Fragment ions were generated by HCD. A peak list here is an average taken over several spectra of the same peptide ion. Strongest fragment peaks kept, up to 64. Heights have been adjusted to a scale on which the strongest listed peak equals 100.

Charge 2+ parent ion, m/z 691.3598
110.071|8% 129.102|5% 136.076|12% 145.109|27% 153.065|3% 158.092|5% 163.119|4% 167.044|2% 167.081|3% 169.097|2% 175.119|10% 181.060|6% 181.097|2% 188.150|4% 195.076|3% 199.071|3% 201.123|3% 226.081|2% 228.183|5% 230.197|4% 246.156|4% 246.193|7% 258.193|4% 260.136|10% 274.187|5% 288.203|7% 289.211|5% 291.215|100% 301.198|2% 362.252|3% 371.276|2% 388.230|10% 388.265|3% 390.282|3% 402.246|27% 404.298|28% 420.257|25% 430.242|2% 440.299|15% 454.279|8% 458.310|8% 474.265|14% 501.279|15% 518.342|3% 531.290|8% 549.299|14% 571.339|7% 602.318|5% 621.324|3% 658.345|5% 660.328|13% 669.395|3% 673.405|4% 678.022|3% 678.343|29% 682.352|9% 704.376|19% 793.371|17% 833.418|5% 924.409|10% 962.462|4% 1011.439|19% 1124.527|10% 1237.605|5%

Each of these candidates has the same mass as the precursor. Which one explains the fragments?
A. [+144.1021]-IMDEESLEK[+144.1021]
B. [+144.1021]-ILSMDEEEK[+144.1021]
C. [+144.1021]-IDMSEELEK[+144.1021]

Answer: B

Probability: 99%
Matched peaks: 291.215 = y1, 678.343 = y4, 145.109 = cleaved tag, 402.246 = y2-18, 420.257 = y2, 1011.439 = y7, 704.376 = b5, 793.371 = y5, 440.299 = b3-18, 549.299 = y3, 660.328 = y4-18, 924.409 = y6, 1124.527 = y8, 682.352 = p-18^2, 531.290 = y3-18, 458.310 = b3, 571.339 = b4-18, 274.187 = y1-17, 833.418 = b6, 258.193 = b1, 962.462 = b7, 230.197 = a1, 201.123 = internal LS, 371.276 = b2